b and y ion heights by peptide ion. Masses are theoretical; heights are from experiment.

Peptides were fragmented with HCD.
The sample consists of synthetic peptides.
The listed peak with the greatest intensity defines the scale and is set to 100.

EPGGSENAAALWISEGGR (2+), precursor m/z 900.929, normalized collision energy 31
804.400 <100> (y7),
505.237 <84> (y5),
988.521 <84> (y9),
1059.558 <81> (y10),
917.484 <62> (y8),
618.321 <59> (y6),
1244.638 <46> (y12),
1130.595 <43> (y11),
289.162 <32> (y3),
175.119 <19> (y1),
836.408 <19> (y17²⁺),
418.204 <14> (y4),
1373.681 <14> (y13),
1574.756 <14> (y16),
227.103 <11> (b2),
997.458 <8> (b11),
1460.713 <8> (y14),
232.140 <5> (y2),
428.178 <5> (b5)

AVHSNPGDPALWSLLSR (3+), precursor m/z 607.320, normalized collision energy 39
761.430 <100> (y6),
575.351 <91> (y5),
778.348 <65> (b8),
509.247 <40> (b5),
874.515 <37> (y7),
308.172 <33> (b3),
175.119 <27> (y1),
488.319 <27> (y4),
375.235 <24> (y3),
395.204 <18> (b4),
262.151 <16> (y2),
945.552 <13> (y8),
1042.604 <12> (y9),
389.678 <10> (b8²⁺),
438.204 <10> (b9²⁺),
663.321 <8> (b7),
1059.522 <6> (b11),
332.164 <4> (b7²⁺),
303.653 <2> (b6²⁺),
473.723 <2> (b10²⁺),
606.299 <2> (b6)

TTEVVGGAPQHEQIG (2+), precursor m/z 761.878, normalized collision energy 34
332.145 <100> (b3),
808.395 <54> (y7),
431.214 <51> (b4),
993.475 <49> (y10),
203.103 <42> (b2),
583.283 <40> (y5),
1092.543 <32> (y11),
936.453 <10> (y9),
879.432 <8> (y8),
189.123 <7> (y2),
317.182 <4> (y3),
1191.612 <4> (y12),
446.225 <3> (y4),
530.282 <3> (b5),
715.362 <3> (b8),
1320.654 <3> (y13)

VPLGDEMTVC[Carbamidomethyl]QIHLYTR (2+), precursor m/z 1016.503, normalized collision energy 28
966.969 <100> (y16²⁺),
689.373 <57> (y5),
1090.546 <57> (y8),
439.230 <43> (y3),
1290.662 <36> (y10),
552.314 <29> (y4),
197.128 <21> (b2),
802.457 <21> (y6),
861.901 <21> (y14²⁺),
930.516 <21> (y7),
1189.615 <21> (y9),
175.119 <14> (y1),
276.167 <14> (y2),
482.261 <14> (b5),
611.304 <14> (b6),
742.344 <14> (b7),
843.392 <14> (b8),
918.443 <14> (y15²⁺),
942.460 <14> (b9),
1421.703 <14> (y11)

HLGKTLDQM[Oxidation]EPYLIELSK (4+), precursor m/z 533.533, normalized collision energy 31
585.285 <100> (b10²⁺),
589.356 <98> (y5),
702.440 <68> (y6),
476.271 <67> (y4),
234.145 <40> (y2),
347.229 <37> (y3),
633.811 <37> (b11²⁺),
251.150 <35> (b2),
715.343 <33> (b12²⁺),
520.763 <27> (b9²⁺),
447.246 <19> (b8²⁺),
147.113 <16> (y1),
865.503 <15> (y7),
962.556 <12> (y8),
390.525 <10> (b10³⁺),
771.885 <10> (b13²⁺),
295.181 <8> (y5²⁺),
481.781 <8> (y8²⁺),
765.425 <8> (b7),
1169.562 <6> (b10),
351.723 <3> (y6²⁺),
383.216 <3> (b7²⁺),
422.876 <3> (b11³⁺),
608.654 <3> (y15³⁺),
308.172 <2> (b3),
347.511 <2> (b9³⁺),
683.850 <2> (y11²⁺)

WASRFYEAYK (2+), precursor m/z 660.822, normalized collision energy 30
1011.468 <100> (b8),
940.431 <67> (b7),
147.113 <58> (y1),
1174.532 <56> (b9),
310.176 <45> (y2),
381.213 <26> (y3),
1063.521 <13> (y8),
1134.558 <12> (y9),
811.389 <9> (b6),
470.719 <8> (b7²⁺),
506.238 <8> (b8²⁺),
258.124 <6> (b2),
501.257 <6> (b4),
567.783 <6> (y9²⁺),
510.256 <5> (y4),
532.264 <3> (y8²⁺),
648.325 <3> (b5),
820.388 <3> (y6),
406.198 <1> (b6²⁺),
673.319 <1> (y5)

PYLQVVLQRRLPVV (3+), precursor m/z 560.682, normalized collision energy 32
710.462 <100> (y12²⁺),
791.993 <72> (y13²⁺),
653.919 <36> (y11²⁺),
261.123 <21> (b2),
589.890 <11> (y10²⁺),
540.356 <4> (y9²⁺),
374.207 <3> (b3),
314.207 <2> (y3),
490.822 <1> (y8²⁺),
502.266 <1> (b4)

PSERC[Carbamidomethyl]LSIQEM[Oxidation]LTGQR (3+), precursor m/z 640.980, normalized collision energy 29
461.247 <100> (y4),
574.331 <82> (y5),
943.467 <80> (b8),
850.409 <74> (y7),
415.695 <73> (b7²⁺),
830.383 <72> (b7),
360.199 <52> (y3),
536.266 <52> (b9²⁺),
721.366 <43> (y6),
600.788 <40> (b10²⁺),
978.467 <40> (y8),
674.305 <28> (b11²⁺),
1071.525 <27> (b9),
743.350 <26> (b6),
912.441 <23> (y15²⁺),
175.119 <18> (y1),
372.179 <16> (b6²⁺),
472.237 <14> (b8²⁺),
489.737 <10> (y8²⁺),
1200.568 <10> (b10),
185.092 <7> (b2),
303.178 <7> (y2),
470.236 <7> (b4),
868.925 <7> (y14²⁺),
630.266 <6> (b5),
730.847 <6> (b12²⁺),
1178.583 <6> (y10),
425.708 <5> (y7²⁺),
546.279 <5> (y9²⁺),
315.637 <3> (b5²⁺),
804.403 <3> (y13²⁺)